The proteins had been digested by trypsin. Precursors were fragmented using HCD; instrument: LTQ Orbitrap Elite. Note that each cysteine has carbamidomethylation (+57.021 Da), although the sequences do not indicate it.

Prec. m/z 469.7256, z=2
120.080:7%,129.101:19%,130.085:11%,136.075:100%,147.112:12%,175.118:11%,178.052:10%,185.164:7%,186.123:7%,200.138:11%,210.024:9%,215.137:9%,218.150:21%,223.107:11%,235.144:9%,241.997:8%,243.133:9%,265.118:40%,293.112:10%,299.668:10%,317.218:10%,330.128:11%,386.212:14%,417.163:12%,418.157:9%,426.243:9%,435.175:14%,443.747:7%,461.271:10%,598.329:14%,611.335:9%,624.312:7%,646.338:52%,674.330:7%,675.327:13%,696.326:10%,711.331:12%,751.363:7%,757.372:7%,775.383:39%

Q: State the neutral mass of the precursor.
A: 937.437 Da, the result of (m/z minus 1.00728) times 2.

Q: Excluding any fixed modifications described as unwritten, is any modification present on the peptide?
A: Modifications to report: none.

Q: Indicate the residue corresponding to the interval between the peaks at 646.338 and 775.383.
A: Between the peaks lies a gap of 129.045, matching glutamate (E), for which the residue mass is 129.043.

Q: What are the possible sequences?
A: YEDDVVAK
Match probability: 99%

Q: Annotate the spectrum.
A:
147.112,y(1)
218.150,y(2)
317.218,y(3)
646.338,y(6)
775.383,y(7)
293.112,b(2)
129.101,y(1)-H2O
130.085,y(1)-NH3
200.138,y(2)-H2O
757.372,y(7)-H2O
265.118,a(2)
330.128,DDV internal
136.075,imm Y

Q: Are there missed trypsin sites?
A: No, none.

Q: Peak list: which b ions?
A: b2.